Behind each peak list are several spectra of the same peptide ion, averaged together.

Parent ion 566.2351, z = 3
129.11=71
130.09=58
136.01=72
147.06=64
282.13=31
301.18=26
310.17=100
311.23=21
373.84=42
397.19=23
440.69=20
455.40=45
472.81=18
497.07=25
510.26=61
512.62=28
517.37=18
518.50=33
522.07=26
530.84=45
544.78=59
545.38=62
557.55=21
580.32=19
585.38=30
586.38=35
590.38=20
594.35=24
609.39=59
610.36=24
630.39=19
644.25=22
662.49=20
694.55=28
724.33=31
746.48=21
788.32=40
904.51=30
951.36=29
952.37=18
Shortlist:
#1 SGHDM[Oxidation]EDYHVAEYK | high, 99%
Modifications: oxidation on M5
Monoisotopic mass: 1695.6835 Da
Explained intensity: 62%
Order not fixed by the main ion series: S1-G2, M5-D7, A11-E12
Assignments: y1-18 129.11 | imm. Y 136.01 | y1 147.06 | b3 282.13 | y2 310.17 | y6^2+ 373.84 | b4 397.19 | y7^2+ 455.40 | y11^3+ 472.81 | y4 510.26 | y12^3+ 518.50 | b9^2+ 544.78 | b10-18^2+ 585.38 | b10^2+ 594.35 | y5 609.39 | y5 13C 610.36 | b12^2+ 694.55 | y6 746.48 | b7 788.32 | b8 951.36 | b8 13C 952.37

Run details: The sample derives from Zea mays. Fragmentation = HCD. Expect fragment mass errors of up to 0.5 m/z.